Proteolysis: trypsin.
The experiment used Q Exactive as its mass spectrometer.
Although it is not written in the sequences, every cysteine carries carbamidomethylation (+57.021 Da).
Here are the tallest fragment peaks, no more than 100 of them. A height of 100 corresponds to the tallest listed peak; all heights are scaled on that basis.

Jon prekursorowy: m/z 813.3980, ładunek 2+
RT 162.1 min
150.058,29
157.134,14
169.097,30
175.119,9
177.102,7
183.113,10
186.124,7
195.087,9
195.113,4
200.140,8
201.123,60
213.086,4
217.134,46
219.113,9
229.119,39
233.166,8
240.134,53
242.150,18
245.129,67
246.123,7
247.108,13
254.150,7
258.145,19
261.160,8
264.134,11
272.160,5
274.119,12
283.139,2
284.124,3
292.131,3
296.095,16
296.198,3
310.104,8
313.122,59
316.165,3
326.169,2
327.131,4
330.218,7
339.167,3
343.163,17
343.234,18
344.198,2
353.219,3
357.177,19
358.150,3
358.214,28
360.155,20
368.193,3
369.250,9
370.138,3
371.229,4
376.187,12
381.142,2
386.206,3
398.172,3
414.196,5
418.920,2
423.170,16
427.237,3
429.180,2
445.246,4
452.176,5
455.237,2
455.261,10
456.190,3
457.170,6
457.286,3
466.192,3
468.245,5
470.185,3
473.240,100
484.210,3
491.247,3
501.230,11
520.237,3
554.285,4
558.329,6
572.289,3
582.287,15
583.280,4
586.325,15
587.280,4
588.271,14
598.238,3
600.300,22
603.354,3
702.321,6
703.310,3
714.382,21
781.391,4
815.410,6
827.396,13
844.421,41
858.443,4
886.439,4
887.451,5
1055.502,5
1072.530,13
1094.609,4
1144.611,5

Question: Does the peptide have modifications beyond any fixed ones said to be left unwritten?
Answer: The answer is no.

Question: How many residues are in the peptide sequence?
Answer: Peptide length = 14 residues.

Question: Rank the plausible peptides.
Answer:
- VSAINDPFIDLQYM, very strong

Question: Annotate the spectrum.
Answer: 150.058 (y1) | 169.097 (b2-H2O) | 240.134 (b3-H2O) | 254.150 (internal-SAI-H2O) | 258.145 (b3) | 272.160 (internal-SAI) | 313.122 (y2) | 327.131 (internal-NDP) | 343.163 (internal-IND) | 343.234 (a4) | 353.219 (b4-H2O) | 357.177 (internal-DLQ) | 358.214 (internal-PFI) | 360.155 (internal-DPF) | 371.229 (b4) | 376.187 (internal-FID) | 386.206 (internal-SAIN) | 414.196 (internal-AIND) | 423.170 (y3-H2O) | 468.245 (b5-NH3) | 473.240 (internal-DPFI) | 582.287 (b6-H2O) | 586.325 (internal-PFIDL) | 600.300 (b6) | 714.382 (internal-PFIDLQ) | 827.396 (b8-NH3) | 844.421 (b8) | 1055.502 (b10-NH3) | 1072.530 (b10)

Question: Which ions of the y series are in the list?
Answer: y1 and y2.

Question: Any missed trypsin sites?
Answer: None.